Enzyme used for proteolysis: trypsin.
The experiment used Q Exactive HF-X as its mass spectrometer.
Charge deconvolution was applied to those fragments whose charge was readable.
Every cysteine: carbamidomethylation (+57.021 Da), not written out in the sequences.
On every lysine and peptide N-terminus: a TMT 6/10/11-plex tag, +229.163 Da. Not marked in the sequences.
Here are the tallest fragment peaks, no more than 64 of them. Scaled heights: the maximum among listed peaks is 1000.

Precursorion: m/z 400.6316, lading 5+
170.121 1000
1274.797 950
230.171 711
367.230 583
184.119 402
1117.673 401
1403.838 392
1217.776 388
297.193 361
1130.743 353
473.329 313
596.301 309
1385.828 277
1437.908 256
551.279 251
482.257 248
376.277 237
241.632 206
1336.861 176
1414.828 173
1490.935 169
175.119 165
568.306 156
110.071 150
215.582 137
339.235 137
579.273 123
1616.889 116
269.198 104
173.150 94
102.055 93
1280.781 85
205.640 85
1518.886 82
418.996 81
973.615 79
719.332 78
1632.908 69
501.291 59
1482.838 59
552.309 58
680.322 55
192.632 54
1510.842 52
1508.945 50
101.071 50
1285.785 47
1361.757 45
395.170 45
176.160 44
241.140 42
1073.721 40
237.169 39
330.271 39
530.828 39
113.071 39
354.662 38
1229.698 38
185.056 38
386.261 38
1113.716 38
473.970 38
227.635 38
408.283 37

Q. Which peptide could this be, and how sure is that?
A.
#1 HDNEGSGSKRPK (confidence 99%)

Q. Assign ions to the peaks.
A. 376.277: y(1); 473.329: y(2); 237.169: y(2) 2+; 1073.721: y(5); 1130.743: y(6); 1217.776: y(7); 1274.797: y(8); 1403.838: y(9); 1632.908: y(11); 367.230: b(1); 184.119: b(1) 2+; 482.257: b(2); 241.632: b(2) 2+; 596.301: b(3); 1113.716: y(6)-NH3; 1385.828: y(9)-H2O; 579.273: b(3)-NH3; 354.662: b(4)-NH3 2+; 339.235: a(1); 568.306: a(3); 102.055: E immonium; 110.071: H immonium; 230.171: intact tag

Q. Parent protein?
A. X-ray repair cross-complementing protein 6 (XRCC6, P12956), residues 545 to 556.

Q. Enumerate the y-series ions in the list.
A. y1, y2, y5, y6, y7, y8, y9 and y11.